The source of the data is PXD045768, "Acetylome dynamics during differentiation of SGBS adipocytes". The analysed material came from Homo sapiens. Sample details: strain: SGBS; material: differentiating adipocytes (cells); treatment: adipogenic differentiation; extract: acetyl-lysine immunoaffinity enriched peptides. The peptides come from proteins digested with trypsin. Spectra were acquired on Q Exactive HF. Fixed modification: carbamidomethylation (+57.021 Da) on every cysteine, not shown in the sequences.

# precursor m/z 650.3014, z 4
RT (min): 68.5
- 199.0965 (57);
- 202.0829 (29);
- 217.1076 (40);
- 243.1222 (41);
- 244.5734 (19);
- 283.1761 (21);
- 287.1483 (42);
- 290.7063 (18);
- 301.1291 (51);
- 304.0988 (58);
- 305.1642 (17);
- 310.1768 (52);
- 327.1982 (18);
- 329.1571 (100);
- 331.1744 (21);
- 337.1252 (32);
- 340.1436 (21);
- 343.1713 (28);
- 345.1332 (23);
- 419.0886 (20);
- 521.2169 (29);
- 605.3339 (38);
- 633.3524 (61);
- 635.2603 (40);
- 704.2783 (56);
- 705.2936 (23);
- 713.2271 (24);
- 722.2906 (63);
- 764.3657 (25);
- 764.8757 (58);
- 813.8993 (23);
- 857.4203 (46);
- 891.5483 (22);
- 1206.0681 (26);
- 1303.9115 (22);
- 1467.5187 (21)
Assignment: HYGYNSYSVSNSEKDIMAEIYK
Reliability: 0.90
Theoretical neutral mass: 2597.1744 Da | Mass error: +0.8 ppm | Matched intensity: 35% | Backbone bonds with an ion: 8 of 21 | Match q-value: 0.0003 | Protein match: Cathepsin B (CTSB, P07858) | Position in protein: 224-245 | Protein's organism: Homo sapiens | Residues the ladder does not order: H1-Y2, G3-Y4, S10-I20, Y21-K22
Peak labels:
301.1291,b2
310.1768,y2
340.1436,b3-18
521.2169,b4
605.3339,y5-18
635.2603,b5
704.2783,b6-18
722.2906,b6
764.3657,y13^2
813.8993,y14^2
857.4203,y15^2